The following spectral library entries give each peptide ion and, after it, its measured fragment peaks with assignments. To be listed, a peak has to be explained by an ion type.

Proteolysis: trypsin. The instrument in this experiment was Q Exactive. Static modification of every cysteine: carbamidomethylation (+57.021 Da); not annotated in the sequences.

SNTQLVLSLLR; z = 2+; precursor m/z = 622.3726
{700.471, 100} [y6]
{813.553, 83} [y7]
{601.402, 66} [y5]
{202.082, 47} [b2]
{488.317, 31} [y4]
{175.118, 30} [y1]
{1042.658, 26} [y9]
{230.113, 23} [internal-TQ]
{941.610, 23} [y8]
{303.129, 18} [b3]
{212.103, 15} [internal-TQ-H2O]
{285.118, 14} [b3-H2O]
{101.070, 14} [imm(Q)]
{185.055, 10} [b2-NH3]
{271.174, 10} [y2-NH3]
{201.123, 9} [internal-LS]
{213.159, 9} [internal-LV]
{296.196, 6} [internal-LSL-H2O]
{413.177, 5} [b4-H2O]
{185.165, 5} [internal-LV-CO]
{242.150, 5} [internal-QL]
{343.197, 4} [internal-TQL]
{314.205, 4} [internal-LSL]
{174.087, 4} [a2]
{924.582, 4} [y8-NH3]
{173.128, 3} [internal-LS-CO]
{227.176, 3} [internal-LL]
{288.203, 3} [y2]
{414.164, 3} [b4-NH3]
{216.097, 3} [internal-NT]
{183.112, 3} [internal-LS-H2O]
{112.087, 3} [imm(R-NH3)]
{199.178, 3} [internal-LL-CO]
{384.256, 3} [y3-NH3]
{527.246, 2} [b5-NH3]
{214.154, 2} [internal-QL-CO]
{584.375, 2} [y5-NH3]
{158.091, 2} [y1-NH3]
{413.274, 2} [internal-LVLS]
{198.087, 2} [internal-NT-H2O]
{325.186, 2} [internal-TQL-H2O]
Est. probability: 99%

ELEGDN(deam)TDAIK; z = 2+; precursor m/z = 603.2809
{86.097, 100} [imm(L/I)]
{215.139, 73} [a2]
{834.386, 57} [y8]
{102.056, 42} [a1]
{147.113, 38} [y1]
{963.422, 31} [y9]
{129.103, 28} [y1-H2O]
{84.081, 26} [imm(K-NH3)]
{84.044, 26} [imm(E-H2O)]
{547.311, 20} [y5]
{130.086, 20} [y1-NH3]
{225.124, 19} [b2-H2O]
{159.077, 18} [internal-EG-CO]
{662.337, 17} [y6]
{945.414, 17} [y9-H2O]
{331.235, 16} [y3]
{243.134, 13} [b2]
{446.263, 12} [y4]
{777.362, 12} [y7]
{260.197, 11} [y2]
{187.072, 10} [internal-EG]
{217.082, 8} [internal-N(deam)T]
{284.088, 8} [internal-EGD-H2O]
{300.156, 8} [internal-LEG]
{157.134, 4} [internal-AI-CO]
{185.129, 4} [internal-AI]
{403.147, 4} [internal-N(deam)TDA]
{288.119, 4} [internal-TDA]
{169.061, 3} [internal-EG-H2O]
{302.100, 3} [internal-EGD]
{332.111, 3} [internal-DN(deam)T]
{88.040, 3} [imm(D)]
{199.072, 2} [internal-N(deam)T-H2O]
Est. probability: 99%

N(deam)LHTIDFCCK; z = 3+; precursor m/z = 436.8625
{120.081, 100} [imm(F)]
{467.175, 80} [y3]
{307.144, 54} [y2]
{110.072, 49} [imm(H)]
{614.243, 47} [y4]
{467.226, 46} [b4]
{449.215, 34} [b4-H2O]
{729.271, 33} [y5]
{129.102, 30} [y1-H2O]
{251.151, 21} [internal-LH]
{366.177, 21} [b3]
{695.336, 19} [b6]
{133.043, 18} [imm(C(cam))]
{580.308, 16} [b5]
{201.124, 16} [a2]
{147.113, 16} [y1]
{562.300, 16} [b5-H2O]
{187.144, 14} [internal-TI-CO]
{235.108, 13} [internal-DF-CO]
{321.069, 13} [internal-CC]
{289.133, 12} [y2-H2O]
{239.114, 12} [internal-HT]
{130.087, 11} [y1-NH3]
{450.146, 10} [y3-NH3]
{943.400, 10} [y7]
{352.198, 9} [internal-LHT]
{449.165, 8} [y3-H2O]
{677.327, 8} [b6-H2O]
{439.231, 7} [a4]
{338.183, 6} [a3]
{290.117, 6} [y2-NH3]
{221.104, 5} [internal-HT-H2O]
{334.188, 5} [internal-LHT-H2O]
{925.384, 5} [y7-H2O]
{308.107, 5} [internal-FC]
{215.139, 5} [internal-TI]
{423.133, 4} [internal-DFC]
{263.103, 4} [internal-DF]
{293.074, 4} [internal-CC-CO]
{468.140, 3} [internal-FCC]
{348.170, 3} [b6 2+]
{101.108, 3} [imm(K)]
{223.156, 2} [internal-LH-CO]
{349.151, 2} [b3-NH3]
{465.282, 2} [internal-LHTI]
Est. probability: 98%

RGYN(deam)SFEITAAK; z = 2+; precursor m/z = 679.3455
{855.365, 100} [b7]
{1357.673, 73} [p]
{129.103, 27} [y1-H2O]
{147.113, 26} [y1]
{968.449, 25} [b8]
{726.320, 21} [b6]
{1112.537, 21} [a10]
{492.221, 20} [b4]
{1051.487, 19} [b9-H2O]
{1183.575, 18} [y11-H2O]
{1069.497, 18} [b9]
{1211.566, 18} [b11]
{130.087, 18} [y1-NH3]
{1140.539, 16} [b10]
{218.150, 16} [y2]
{579.252, 10} [b5]
{289.188, 8} [y3]
{120.081, 8} [imm(F)]
{390.237, 8} [y4]
{526.249, 7} [b9-H2O 2+]
{827.370, 6} [a7]
{102.055, 5} [imm(E)]
{197.129, 5} [internal-IT-H2O]
{1041.508, 4} [a9]
{201.124, 4} [y2-NH3]
{940.456, 4} [a8]
{1123.505, 3} [b10-NH3]
{200.140, 3} [y2-H2O]
{838.340, 3} [b7-NH3]
{215.140, 3} [internal-IT]
{866.467, 2} [y8]
{503.321, 2} [y5]
{428.185, 2} [b7 2+]
{173.093, 2} [internal-TA]
{136.076, 2} [imm(Y)]
{145.097, 2} [internal-TA-CO]
{244.130, 1} [internal-TAA]
{155.082, 1} [internal-TA-H2O]
{350.136, 1} [internal-N(deam)SF]
Est. probability: 95%